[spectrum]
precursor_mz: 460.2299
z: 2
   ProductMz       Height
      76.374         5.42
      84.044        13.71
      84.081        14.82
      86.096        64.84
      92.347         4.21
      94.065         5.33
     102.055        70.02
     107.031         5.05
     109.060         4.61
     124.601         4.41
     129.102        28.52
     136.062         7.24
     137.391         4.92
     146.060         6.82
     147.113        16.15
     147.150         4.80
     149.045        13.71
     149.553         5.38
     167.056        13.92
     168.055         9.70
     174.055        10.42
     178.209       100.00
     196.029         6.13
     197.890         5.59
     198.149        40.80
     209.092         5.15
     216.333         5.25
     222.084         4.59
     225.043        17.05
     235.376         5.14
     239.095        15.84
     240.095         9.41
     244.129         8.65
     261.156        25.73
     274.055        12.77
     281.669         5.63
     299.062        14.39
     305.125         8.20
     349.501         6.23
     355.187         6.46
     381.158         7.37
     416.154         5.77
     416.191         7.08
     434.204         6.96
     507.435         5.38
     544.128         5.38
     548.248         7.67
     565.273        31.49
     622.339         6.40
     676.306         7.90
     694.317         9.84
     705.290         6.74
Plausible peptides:
#1 (+42.01)-MEIKN(+0.98)NK - 0.95
Calculated monoisotopic mass: 918.4481 Da
Cleavages seen: 4 of 6
Peak labels:
m/z 147.11: y1
m/z 261.16: y2
m/z 174.06: b1
m/z 416.19: b3
m/z 129.10: y1-H2O
m/z 244.13: y2-NH3
m/z 146.06: a1
m/z 84.04: imm E-H2O
m/z 84.08: imm K-NH3
m/z 86.10: imm L/I
m/z 102.06: imm E

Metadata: The sample was prepared from Borreliella burgdorferi.